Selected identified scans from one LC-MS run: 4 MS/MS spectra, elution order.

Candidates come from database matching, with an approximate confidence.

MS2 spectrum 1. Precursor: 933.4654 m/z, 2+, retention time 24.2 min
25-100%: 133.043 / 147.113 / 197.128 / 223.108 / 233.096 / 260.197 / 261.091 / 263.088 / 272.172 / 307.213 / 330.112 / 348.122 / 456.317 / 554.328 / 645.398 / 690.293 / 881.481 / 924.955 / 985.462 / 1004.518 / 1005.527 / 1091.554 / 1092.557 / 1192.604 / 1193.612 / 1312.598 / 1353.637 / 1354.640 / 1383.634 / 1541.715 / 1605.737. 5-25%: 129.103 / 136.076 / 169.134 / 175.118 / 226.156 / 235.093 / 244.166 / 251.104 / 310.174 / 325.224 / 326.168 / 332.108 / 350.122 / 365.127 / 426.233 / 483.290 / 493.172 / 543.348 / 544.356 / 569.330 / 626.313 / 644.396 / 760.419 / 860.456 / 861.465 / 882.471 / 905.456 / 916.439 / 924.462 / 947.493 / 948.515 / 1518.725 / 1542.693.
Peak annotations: y11 at 1312.598, b6 at 554.328, b13 at 1354.640, y8 at 985.462, prec-NH3²⁺ at 924.955, y1 at 147.113, y12 at 1383.634, b3-H2O at 307.213, y14 at 1541.715, b9 at 881.481, b5 at 483.290, prec-H2O²⁺ at 924.462, y1-H2O at 129.103, b3 at 325.224, Imm-Y at 136.076, y2 at 310.174, int PVSAA at 426.233, y5 at 626.313, b2 at 226.156
Possible sequences:
1. KPVSAAPTEPFDNTTYK (almost certain)
Matched intensity: 33%
Cleavages seen: 9 of 16
Likely interfering peptide: MESYC[+57.0215]TSGSTDTSPVIK (2+), giving y2 at 260.197, b2 at 261.091, b3 at 348.122, y4 at 456.317, y5 at 543.348, y6 at 644.396, y10 at 1004.518, y11 at 1091.554, y12 at 1192.604

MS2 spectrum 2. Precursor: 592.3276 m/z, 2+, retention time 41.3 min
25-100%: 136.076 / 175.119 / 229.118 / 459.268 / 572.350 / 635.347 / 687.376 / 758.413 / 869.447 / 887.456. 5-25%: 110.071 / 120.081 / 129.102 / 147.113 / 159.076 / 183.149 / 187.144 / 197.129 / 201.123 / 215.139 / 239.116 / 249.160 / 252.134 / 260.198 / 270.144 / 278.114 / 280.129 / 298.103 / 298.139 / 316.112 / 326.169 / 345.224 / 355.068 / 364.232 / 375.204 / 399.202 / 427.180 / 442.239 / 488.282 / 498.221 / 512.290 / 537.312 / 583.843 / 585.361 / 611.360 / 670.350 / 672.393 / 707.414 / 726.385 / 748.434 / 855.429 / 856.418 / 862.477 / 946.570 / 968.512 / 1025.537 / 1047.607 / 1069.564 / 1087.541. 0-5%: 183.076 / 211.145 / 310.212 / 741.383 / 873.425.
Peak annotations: y1 at 175.119, Imm-H at 110.071, a2 at 187.144, y7 at 855.429, y6 at 726.385, b2 at 215.139, y8 at 968.512, y5 at 611.360, b2-H2O at 197.129, y9 at 1069.564, y4 at 512.290, y3 at 399.202, b3-H2O at 310.212
Possible sequences:
1. ITLEDVISHR isolated at M+1 (highly likely)
Matched intensity: 18%
Cleavages seen: 8 of 9

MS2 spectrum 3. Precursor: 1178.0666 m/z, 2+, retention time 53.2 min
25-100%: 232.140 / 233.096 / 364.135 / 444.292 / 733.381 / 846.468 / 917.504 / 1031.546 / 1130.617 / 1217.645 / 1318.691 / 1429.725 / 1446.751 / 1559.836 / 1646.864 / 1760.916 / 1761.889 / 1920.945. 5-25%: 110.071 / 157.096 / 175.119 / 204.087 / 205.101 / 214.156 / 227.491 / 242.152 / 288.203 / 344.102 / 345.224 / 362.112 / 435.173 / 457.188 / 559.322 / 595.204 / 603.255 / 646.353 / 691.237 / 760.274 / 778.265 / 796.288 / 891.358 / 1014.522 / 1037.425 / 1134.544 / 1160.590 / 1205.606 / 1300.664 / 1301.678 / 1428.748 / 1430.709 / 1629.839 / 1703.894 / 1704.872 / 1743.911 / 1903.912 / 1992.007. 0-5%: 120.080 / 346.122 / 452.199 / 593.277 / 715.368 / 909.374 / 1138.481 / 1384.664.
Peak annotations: y14 at 1446.751, y13 at 1318.691, y10 at 1031.546, y12 at 1217.645, y7 at 733.381, y18 at 1760.916, y15 at 1559.836, b2 at 233.096, y8 at 846.468, y14-NH3 at 1429.725, y2 at 232.140, y16 at 1646.864, y4 at 444.292, y19 at 1920.945, y9 at 917.504, y11 at 1130.617, b3 at 364.135, y17 at 1703.894, a2 at 205.101, y3 at 345.224, y6 at 646.353, y1 at 175.119, b8-H2O at 778.265, b4 at 435.173, b9-H2O at 891.358, y14-H2O at 1428.748, b7-H2O at 691.237, y10-NH3 at 1014.522, y5 at 559.322, int C[+57.0215]GGS at 362.112, b10 at 1037.425, b8 at 796.288, int IQ at 242.152, y13-NH3 at 1301.678, y19-NH3 at 1903.912, int IQ-CO at 214.156, y16-NH3 at 1629.839, b5 at 595.204, b3-H2O at 346.122, y7-H2O at 715.368, b11 at 1138.481
Possible sequences:
1. TMMAC[+57.0215]GGSIQTSVNALSSDVLGR (almost certain)
Matched intensity: 84%
Cleavages seen: 21 of 22

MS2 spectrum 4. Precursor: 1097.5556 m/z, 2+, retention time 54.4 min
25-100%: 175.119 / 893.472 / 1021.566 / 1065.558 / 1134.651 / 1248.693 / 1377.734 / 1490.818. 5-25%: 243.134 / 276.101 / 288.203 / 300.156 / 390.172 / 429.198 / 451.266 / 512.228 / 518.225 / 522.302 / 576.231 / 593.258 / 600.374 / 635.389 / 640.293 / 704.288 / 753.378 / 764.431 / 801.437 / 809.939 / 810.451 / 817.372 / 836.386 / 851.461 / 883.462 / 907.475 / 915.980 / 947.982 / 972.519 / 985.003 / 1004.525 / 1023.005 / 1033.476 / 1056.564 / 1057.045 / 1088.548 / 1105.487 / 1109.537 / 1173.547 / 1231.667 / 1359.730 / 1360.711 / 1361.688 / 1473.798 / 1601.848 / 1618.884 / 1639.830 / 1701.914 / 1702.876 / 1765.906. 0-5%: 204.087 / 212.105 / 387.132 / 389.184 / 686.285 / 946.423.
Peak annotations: y11 at 1377.734, prec-CH4SO²⁺ at 1065.558, y10 at 1248.693, y12 at 1490.818, y8 at 1021.566, y7 at 893.472, y1 at 175.119, y9 at 1134.651, y13 at 1618.884, y6 at 764.431, b4 at 429.198, y11-NH3 at 1360.711, y4 at 522.302, b6 at 704.288, y5 at 635.389, b3 at 300.156, y14²⁺ at 883.462, y14-CH4SO²⁺ at 851.461, y3 at 451.266, y13-NH3 at 1601.848, y16-CH4SO²⁺ at 972.519, y16²⁺ at 1004.525, y14-CH4SO at 1701.914, b5 at 576.231, int M[+15.9949]Q at 276.101, b6-CH4SO at 640.293, y10-NH3 at 1231.667, y2 at 288.203, b7 at 817.372, int LE at 243.134, prec-H2O²⁺ at 1088.548, b10 at 1173.547, y15-CH4SO²⁺ at 915.980, y13²⁺ at 809.939, y15²⁺ at 947.982, b7-CH4SO at 753.378, y11-H2O at 1359.730, y13-NH3²⁺ at 801.437, int LEM[+15.9949]Q at 518.225, y12-NH3 at 1473.798, int LEM[+15.9949] at 390.172, y14 at 1765.906, b6-H2O at 686.285, int M[+15.9949]QI at 389.184, b8 at 946.423
Possible sequences:
1. ADLEM[+15.9949]QIENLKEELAYLR (almost certain)
Matched intensity: 85%
Cleavages seen: 16 of 17

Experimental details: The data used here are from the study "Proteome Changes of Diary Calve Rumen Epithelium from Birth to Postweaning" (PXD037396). Sample origin: Bos taurus. Experimental condition: strain: Holstein; material: rumen epithelium. Digestion: trypsin. MS/MS on Q Exactive HF, fragmentation by HCD.